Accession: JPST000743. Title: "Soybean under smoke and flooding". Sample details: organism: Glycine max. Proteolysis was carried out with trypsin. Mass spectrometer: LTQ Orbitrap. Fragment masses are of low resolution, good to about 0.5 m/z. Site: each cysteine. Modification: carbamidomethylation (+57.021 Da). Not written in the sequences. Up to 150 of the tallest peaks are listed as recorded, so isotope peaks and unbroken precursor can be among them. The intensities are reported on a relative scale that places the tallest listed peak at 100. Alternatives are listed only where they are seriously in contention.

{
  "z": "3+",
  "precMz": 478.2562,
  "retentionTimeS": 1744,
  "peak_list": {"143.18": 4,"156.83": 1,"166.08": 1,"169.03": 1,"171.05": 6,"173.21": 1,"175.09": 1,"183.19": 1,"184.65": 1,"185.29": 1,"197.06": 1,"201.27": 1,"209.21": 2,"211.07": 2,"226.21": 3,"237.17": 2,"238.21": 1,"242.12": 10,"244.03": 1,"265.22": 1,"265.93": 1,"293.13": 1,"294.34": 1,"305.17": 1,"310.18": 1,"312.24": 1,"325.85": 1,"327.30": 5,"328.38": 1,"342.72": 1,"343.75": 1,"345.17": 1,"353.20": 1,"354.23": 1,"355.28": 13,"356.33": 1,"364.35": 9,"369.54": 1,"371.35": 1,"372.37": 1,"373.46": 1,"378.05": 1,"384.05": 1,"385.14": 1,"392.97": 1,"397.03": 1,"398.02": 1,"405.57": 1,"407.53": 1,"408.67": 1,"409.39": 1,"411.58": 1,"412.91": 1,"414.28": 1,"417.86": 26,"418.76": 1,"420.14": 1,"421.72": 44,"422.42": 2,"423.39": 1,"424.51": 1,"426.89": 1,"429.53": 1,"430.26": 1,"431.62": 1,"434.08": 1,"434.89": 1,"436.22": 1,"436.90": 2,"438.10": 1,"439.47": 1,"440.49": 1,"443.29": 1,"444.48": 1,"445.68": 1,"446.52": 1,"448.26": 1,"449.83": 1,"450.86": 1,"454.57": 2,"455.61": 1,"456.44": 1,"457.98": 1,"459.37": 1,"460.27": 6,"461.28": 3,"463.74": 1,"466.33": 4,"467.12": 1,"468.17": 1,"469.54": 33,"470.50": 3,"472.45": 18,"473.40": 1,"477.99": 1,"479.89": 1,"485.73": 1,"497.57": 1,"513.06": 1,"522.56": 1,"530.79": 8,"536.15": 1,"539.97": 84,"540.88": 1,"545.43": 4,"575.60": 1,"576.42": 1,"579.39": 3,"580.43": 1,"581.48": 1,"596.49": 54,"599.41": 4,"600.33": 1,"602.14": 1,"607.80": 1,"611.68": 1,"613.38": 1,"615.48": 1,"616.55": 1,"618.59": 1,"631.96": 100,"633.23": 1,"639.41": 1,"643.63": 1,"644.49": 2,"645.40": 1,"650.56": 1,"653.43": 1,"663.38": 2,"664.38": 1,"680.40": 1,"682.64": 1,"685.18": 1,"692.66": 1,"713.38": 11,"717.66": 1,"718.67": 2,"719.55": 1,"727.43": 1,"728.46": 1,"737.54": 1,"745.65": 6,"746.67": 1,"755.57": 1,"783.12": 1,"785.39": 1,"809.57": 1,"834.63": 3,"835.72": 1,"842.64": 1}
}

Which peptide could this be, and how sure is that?
GLAIEDPSAPHGLR [near certain]

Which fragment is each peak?
143.18 (a2); 171.05 (b2); 242.12 (b3); 355.28 (b4); 356.33 (b4 13C); 417.86 (y8++); 421.72 (y12+++); 472.45 (prec-H2O+++); 530.79 (y10-H2O++); 539.97 (y10++); 579.39 (y5); 580.43 (y5 13C); 596.49 (y11++); 599.41 (b6); 600.33 (b6 13C); 631.96 (y12++); 834.63 (y8); 835.72 (y8 13C)

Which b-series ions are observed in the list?
b2, b3, b4 and b6.

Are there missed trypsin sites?
Missed sites: 0.